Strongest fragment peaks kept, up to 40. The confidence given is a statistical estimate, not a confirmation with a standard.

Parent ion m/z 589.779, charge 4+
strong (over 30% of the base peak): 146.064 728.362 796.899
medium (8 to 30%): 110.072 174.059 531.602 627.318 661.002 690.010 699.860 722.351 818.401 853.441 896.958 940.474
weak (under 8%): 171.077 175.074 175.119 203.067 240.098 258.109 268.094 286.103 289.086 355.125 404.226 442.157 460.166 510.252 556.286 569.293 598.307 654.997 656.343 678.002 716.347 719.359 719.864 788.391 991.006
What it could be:
1) [+42.0106]-MDSTSSLHGSSLHRPSTEQTR (99%)
Molecular formula: C94H154N32O37S
Intensity explained: 88%
Species: Homo sapiens
Observed mass: 2355.087 Da
Stretches of unproven order: S11-L12, H13-R14, P15-E18, Q19-T20
Peak labels:
y13++: 728.362
y14++: 796.899
a1: 146.064
b1: 174.059
y14+++: 531.602
y19+++: 690.010
y17+++: 627.318
y18+++: 661.002
immonium H: 110.072
y7: 818.401
y15++: 853.441
y17++: 940.474
y16++: 896.958
y12++: 699.860
b2: 289.086
y16+++: 598.307
internal-EQ: 258.109
y1: 175.119
y14-NH3++: 788.391
y11++: 656.343
y18++: 991.006
internal-DS: 203.067
internal-EQ-H2O: 240.098
y3: 404.226
y13-H2O++ isotope: 719.864
y9++: 556.286
y15+++: 569.293
y13-H2O++: 719.359

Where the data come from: Sampled organism(s): Homo sapiens. The peptides come from proteins digested with trypsin. Which fragmentation method? HCD.